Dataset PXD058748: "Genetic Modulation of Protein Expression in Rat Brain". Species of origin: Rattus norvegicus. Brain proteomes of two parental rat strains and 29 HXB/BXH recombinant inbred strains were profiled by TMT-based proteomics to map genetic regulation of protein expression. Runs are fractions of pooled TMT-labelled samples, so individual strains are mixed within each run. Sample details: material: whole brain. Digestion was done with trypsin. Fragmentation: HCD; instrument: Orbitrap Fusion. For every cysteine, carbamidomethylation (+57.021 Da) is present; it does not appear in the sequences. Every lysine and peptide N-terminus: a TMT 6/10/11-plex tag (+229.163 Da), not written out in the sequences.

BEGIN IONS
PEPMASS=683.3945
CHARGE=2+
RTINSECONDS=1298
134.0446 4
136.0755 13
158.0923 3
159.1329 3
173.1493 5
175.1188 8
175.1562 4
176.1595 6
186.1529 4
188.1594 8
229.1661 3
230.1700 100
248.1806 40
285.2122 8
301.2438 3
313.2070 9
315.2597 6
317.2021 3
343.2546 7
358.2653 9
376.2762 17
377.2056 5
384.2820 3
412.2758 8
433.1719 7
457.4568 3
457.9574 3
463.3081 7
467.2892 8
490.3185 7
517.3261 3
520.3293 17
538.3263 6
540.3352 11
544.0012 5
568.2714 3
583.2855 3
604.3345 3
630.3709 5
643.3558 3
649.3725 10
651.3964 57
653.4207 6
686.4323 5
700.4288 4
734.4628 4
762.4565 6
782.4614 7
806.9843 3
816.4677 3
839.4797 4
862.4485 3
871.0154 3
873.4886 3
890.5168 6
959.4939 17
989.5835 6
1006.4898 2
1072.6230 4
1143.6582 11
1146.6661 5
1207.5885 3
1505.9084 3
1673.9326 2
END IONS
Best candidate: M[+15.9949]VQLEGSK 0.90
Modified residues: oxidation on M1
Calculated monoisotopic mass: 1364.7739 Da
Backbone bonds with an ion: 7 of 7
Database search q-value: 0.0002
Observed mass: 1364.774 Da
Residues the ladder does not order: none
Matched peaks: 230.1700 [whole tag], 358.2653 [y1-H2O], 376.2762 [y1], 377.2056 [b1], 412.2758 [b2-CH4SO], 463.3081 [y2], 520.3293 [y3], 540.3352 [b3-CH4SO], 604.3345 [b3], 649.3725 [y4], 651.3964 [prec-CH4SO++], 653.4207 [b4-CH4SO], 762.4565 [y5], 782.4614 [b5-CH4SO], 839.4797 [b6-CH4SO], 873.4886 [y6-NH3], 890.5168 [y6], 989.5835 [y7]